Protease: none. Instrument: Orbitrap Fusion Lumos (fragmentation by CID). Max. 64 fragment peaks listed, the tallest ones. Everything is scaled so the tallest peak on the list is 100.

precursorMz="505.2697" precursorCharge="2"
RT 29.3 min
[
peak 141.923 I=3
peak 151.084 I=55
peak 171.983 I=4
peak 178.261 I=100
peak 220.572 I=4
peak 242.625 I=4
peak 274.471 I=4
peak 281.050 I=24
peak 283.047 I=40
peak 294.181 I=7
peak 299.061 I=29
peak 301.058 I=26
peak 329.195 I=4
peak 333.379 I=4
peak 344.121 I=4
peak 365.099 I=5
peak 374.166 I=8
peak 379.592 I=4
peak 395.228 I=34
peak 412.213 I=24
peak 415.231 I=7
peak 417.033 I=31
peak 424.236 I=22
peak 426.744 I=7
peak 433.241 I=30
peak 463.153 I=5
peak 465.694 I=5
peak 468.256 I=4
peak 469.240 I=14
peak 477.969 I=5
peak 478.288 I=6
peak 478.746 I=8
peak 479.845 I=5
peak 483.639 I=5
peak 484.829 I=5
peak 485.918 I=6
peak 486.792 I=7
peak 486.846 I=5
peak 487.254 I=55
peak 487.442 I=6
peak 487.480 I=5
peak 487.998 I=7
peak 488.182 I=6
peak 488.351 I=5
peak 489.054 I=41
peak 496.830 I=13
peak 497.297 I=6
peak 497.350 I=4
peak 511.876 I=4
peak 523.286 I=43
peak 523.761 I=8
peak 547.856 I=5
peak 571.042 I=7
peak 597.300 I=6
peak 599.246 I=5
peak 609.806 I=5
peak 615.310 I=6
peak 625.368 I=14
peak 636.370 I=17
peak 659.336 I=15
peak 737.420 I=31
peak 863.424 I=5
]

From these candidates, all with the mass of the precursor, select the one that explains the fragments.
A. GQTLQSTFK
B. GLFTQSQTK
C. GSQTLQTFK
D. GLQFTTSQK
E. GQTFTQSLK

Best fit: C
Matching the b and y ions to the spectrum gives 4 for A, 1 for B, 10 for C, 1 for D and 1 for E.

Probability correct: 99%
Assignments:
294.181  y2
374.166  b4
395.228  y3
424.236  y7-H2O^2
433.241  y7^2
469.240  b5-H2O
487.254  b5
523.286  y4
597.300  b6-H2O
615.310  b6
636.370  y5
737.420  y6
863.424  b8